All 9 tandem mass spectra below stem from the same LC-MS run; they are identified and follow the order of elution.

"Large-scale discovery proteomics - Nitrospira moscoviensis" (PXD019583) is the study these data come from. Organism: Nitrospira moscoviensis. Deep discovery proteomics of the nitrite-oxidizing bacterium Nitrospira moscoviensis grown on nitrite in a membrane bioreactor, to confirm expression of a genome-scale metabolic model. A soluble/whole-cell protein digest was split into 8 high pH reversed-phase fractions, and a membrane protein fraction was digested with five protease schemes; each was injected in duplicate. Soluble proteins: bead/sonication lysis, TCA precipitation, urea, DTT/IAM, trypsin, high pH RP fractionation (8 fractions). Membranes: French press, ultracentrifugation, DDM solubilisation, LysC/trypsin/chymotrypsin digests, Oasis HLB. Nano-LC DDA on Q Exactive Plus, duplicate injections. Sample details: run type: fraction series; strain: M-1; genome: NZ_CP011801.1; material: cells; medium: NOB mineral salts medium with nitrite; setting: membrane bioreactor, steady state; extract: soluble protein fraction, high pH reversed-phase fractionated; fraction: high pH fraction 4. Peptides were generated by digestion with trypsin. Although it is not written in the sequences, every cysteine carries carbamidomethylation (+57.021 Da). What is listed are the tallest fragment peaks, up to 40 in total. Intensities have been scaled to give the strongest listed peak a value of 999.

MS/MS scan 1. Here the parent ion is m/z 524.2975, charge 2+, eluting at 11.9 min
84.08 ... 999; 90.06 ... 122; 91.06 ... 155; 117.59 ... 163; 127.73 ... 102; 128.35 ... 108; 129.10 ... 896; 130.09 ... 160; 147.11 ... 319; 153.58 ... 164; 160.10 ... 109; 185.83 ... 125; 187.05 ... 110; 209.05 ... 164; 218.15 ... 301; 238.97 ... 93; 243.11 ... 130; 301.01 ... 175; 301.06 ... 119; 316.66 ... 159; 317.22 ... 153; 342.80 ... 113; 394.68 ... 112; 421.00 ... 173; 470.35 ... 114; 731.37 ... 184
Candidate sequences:
#1 KGGFNQVVAK | strong, 90%
Modified residues: none; Theoretical neutral mass: 1046.5873 Da; Mass error: -6.5 ppm; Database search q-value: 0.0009; Protein match: Putative NADH-quinone oxidoreductase, subunit G (NITMOv2_0163, A0A0K2G6N0); Measured neutral mass: 1046.580 Da
Peak labels: {"84.08": "imm. K-17", "129.10": "y1-18", "130.09": "y1-17", "147.11": "y1", "218.15": "y2", "316.66": "b6^2", "317.22": "y3", "731.37": "b7"}

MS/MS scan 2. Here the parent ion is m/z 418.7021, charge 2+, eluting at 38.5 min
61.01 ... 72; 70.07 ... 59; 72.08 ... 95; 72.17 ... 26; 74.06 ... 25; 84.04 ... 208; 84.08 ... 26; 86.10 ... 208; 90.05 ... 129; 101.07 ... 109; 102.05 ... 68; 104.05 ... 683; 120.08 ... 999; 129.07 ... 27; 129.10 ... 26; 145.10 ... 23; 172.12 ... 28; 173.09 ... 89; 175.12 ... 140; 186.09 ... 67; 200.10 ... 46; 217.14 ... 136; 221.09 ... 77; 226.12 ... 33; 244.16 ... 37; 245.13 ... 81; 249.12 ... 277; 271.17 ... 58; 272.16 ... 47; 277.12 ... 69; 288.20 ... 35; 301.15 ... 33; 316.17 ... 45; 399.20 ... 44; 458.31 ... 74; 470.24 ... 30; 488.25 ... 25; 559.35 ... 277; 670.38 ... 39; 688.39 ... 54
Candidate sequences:
#1 MLATAQMA | very strong, 98%
Modified residues: none; Theoretical neutral mass: 835.3932 Da; Mass error: -4.2 ppm; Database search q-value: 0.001; Protein match: Adenylate kinase (adk, A0A0K2G9N7); Measured neutral mass: 835.390 Da
Peak labels: {"74.06": "imm. T", "84.04": "imm. Q-17", "86.10": "imm. L/I", "90.05": "y1", "101.07": "imm. Q", "104.05": "imm. M", "217.14": "a2", "221.09": "y2", "245.13": "b2", "301.15": "internal-TAQ", "316.17": "b3", "399.20": "b4-18", "470.24": "b5-18", "488.25": "b5"}

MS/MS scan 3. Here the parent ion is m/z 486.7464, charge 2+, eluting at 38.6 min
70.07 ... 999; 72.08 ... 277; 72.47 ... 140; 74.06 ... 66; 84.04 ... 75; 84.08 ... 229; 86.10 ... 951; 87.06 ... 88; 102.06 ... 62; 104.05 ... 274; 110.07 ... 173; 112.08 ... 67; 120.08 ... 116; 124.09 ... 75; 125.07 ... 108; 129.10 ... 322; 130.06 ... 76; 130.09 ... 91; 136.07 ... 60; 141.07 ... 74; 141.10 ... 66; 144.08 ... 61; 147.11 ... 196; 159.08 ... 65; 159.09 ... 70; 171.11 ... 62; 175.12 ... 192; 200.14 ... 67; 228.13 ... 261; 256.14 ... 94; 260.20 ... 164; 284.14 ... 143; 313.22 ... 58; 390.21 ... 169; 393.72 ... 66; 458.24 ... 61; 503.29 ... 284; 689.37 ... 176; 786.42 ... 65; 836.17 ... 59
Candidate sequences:
#1 ADPWLSGAR | very strong, 99%
Modified residues: none; Theoretical neutral mass: 971.4825 Da; Mass error: -4.3 ppm; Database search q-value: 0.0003; Protein match: Diaminopimelate decarboxylase (NITMOv2_3385, A0A0K2GGN1); Measured neutral mass: 971.478 Da
Peak labels: {"70.07": "imm. P", "86.10": "imm. L/I", "159.08": "a2", "159.09": "imm. W", "175.12": "y1", "256.14": "internal-PW-28", "284.14": "internal-PW", "390.21": "y4", "393.72": "y7^2", "503.29": "y5", "689.37": "y6", "786.42": "y7"}

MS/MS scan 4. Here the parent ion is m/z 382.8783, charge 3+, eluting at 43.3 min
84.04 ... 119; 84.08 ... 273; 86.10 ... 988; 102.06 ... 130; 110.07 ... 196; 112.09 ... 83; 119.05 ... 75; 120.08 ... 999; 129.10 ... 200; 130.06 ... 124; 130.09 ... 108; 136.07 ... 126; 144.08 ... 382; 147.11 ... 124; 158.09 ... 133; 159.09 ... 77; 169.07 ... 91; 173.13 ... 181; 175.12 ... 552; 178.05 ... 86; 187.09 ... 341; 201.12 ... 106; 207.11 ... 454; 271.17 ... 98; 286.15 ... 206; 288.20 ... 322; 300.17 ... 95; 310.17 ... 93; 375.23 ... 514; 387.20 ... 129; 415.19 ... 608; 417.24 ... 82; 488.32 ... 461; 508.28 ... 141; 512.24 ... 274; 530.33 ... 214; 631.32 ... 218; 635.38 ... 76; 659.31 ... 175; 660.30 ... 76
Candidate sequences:
#1 REEPFLSLR | very strong, 99%
Modified residues: none; Theoretical neutral mass: 1145.6193 Da; Mass error: -5.4 ppm; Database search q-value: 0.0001; Protein match: YokE-like PH domain-containing protein (NITMOv2_0928, A0A0K2G9U2); Measured neutral mass: 1145.613 Da
Peak labels: {"84.04": "imm. E-18", "86.10": "imm. L/I", "102.06": "imm. E", "112.09": "imm. R-17", "120.08": "imm. F", "158.09": "y1-17", "173.13": "internal-LS-28", "175.12": "y1", "201.12": "internal-LS", "271.17": "y2-17", "286.15": "b2", "288.20": "y2", "375.23": "y3", "387.20": "a3", "415.19": "b3", "488.32": "y4", "512.24": "b4", "631.32": "a5", "635.38": "y5", "659.31": "b5"}

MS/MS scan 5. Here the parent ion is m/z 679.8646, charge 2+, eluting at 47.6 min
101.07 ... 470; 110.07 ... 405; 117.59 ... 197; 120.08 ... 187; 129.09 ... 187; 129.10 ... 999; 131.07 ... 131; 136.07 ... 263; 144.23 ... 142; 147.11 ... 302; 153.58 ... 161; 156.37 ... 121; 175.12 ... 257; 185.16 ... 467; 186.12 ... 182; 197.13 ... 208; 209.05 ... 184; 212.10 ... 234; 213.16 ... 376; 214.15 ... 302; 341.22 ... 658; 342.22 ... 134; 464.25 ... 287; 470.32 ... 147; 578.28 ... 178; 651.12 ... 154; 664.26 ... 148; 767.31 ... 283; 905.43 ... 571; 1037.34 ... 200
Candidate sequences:
#1 LVQLPETNPGYK | strong, 90%
Modified residues: none; Theoretical neutral mass: 1357.7242 Da; Mass error: -7.0 ppm; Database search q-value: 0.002; Protein match: 6-phosphogluconolactonase (NITMOv2_0099, A0A0K2GJN2); Measured neutral mass: 1357.715 Da
Peak labels: {"101.07": "imm. Q", "129.10": "y1-18", "136.07": "imm. Y", "147.11": "y1", "185.16": "a2", "213.16": "b2", "341.22": "b3", "464.25": "y4", "905.43": "y8"}

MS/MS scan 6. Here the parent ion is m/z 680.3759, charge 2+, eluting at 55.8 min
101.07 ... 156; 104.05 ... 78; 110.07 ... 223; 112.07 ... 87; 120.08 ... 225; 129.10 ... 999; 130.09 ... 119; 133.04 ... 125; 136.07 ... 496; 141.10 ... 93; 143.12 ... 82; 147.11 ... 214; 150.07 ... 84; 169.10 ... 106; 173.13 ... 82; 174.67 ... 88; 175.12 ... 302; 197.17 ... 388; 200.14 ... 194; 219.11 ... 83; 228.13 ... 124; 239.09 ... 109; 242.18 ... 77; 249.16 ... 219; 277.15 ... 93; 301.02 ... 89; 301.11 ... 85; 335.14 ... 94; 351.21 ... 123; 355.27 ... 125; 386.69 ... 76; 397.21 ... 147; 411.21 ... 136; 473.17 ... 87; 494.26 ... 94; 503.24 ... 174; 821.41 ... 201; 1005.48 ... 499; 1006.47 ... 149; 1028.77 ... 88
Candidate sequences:
#1 KILPALDDEFAK | strong, 90%
Modified residues: none; Theoretical neutral mass: 1358.7446 Da; Mass error: -5.4 ppm; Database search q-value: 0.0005; Protein match: Trigger factor (tig, A0A0K2G6S9); Measured neutral mass: 1358.737 Da
Peak labels: {"120.08": "imm. F", "129.10": "y1-18", "130.09": "y1-17", "147.11": "y1", "200.14": "y2-18", "242.18": "b2", "355.27": "b3", "397.21": "internal-PALD", "494.26": "y4", "503.24": "y9^2", "1005.48": "y9"}

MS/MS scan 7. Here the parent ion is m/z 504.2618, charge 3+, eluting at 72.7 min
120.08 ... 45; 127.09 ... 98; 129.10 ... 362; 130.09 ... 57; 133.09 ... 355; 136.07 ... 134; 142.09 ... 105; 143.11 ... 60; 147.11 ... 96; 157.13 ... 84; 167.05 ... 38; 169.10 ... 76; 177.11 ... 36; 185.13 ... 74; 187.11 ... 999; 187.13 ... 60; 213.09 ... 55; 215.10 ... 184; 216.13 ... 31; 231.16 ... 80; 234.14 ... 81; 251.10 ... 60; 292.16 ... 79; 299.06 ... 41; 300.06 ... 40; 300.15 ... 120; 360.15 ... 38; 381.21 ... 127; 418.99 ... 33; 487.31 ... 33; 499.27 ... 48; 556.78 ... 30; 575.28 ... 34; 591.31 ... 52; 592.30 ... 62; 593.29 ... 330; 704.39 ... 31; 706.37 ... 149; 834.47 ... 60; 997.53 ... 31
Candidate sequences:
#1 DVIADYKLPDFSK | very strong, 99%
Modified residues: none; Theoretical neutral mass: 1509.7715 Da; Mass error: -5.2 ppm; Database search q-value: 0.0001; Measured neutral mass: 1509.764 Da
Peak labels: {"120.08": "imm. F", "129.10": "y1-18", "130.09": "y1-17", "136.07": "imm. Y", "147.11": "y1", "157.13": "internal-IA-28", "185.13": "internal-IA", "187.11": "a2", "213.09": "internal-PD", "215.10": "b2", "216.13": "y2-18", "234.14": "y2", "292.16": "internal-YK", "300.15": "internal-IAD", "360.15": "internal-PDF", "381.21": "y3", "499.27": "y8^2", "556.78": "y9^2", "575.28": "y5-18", "592.30": "y10^2", "593.29": "y5", "706.37": "y6", "834.47": "y7", "997.53": "y8"}

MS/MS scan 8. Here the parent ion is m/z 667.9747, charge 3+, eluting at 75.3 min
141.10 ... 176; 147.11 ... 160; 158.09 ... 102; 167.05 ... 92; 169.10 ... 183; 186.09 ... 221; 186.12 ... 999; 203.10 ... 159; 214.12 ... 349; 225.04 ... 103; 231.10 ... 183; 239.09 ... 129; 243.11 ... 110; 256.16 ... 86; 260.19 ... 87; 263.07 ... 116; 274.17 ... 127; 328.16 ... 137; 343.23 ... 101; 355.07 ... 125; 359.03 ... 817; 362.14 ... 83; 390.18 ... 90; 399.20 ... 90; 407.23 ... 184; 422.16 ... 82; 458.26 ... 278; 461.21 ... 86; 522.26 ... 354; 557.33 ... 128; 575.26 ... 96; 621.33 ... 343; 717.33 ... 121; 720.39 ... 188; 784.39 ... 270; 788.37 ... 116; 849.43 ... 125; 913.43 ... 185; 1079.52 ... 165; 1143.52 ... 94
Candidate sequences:
#1 NVNAGFNAATEEYVDM(ox)IK | very strong, 99%
Modified residues: oxidation on M16; Theoretical neutral mass: 2000.9150 Da; Mass error: -6.3 ppm; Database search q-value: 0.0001; Protein match: Chaperonin GroEL (groEL, A0A0K2G9S5); Measured neutral mass: 2000.902 Da
Peak labels: {"147.11": "y1", "158.09": "internal-NA-28", "186.09": "internal-NA", "186.12": "a2", "203.10": "internal-TE-28", "214.12": "b2", "231.10": "internal-TE", "243.11": "internal-NAG", "260.19": "y2", "263.07": "internal-DM(ox)", "328.16": "b3", "343.23": "y3-64", "362.14": "internal-VDM(ox)", "390.18": "internal-NAGF", "399.20": "b4", "407.23": "y3", "458.26": "y4-64", "522.26": "y4", "557.33": "y5-64", "621.33": "y5", "717.33": "b7", "720.39": "y6-64", "784.39": "y6", "788.37": "b8", "849.43": "y7-64", "913.43": "y7", "1079.52": "y9-64", "1143.52": "y9"}

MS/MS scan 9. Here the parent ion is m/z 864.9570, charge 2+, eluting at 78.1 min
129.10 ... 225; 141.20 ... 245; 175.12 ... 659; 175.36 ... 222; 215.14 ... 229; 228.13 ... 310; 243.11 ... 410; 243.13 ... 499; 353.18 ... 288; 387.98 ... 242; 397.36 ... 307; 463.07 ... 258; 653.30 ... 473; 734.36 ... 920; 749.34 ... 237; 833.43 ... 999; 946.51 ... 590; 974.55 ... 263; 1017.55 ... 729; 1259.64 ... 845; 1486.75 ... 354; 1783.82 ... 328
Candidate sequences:
#1 ELAGVNQALVSEITER | strong, 90%
Modified residues: none; Theoretical neutral mass: 1727.9054 Da; Mass error: -3.4 ppm; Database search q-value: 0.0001; Protein match: Oxygen sensor histidine kinase NreB (NITMOv2_4037, A0A0K2GHM4); Measured neutral mass: 1727.899 Da
Peak labels: {"175.12": "y1", "215.14": "a2", "228.13": "internal-AGV", "243.11": "internal-NQ", "243.13": "b2", "353.18": "b4-18", "734.36": "y6", "833.43": "y7", "946.51": "y8", "1017.55": "y9", "1259.64": "y11"}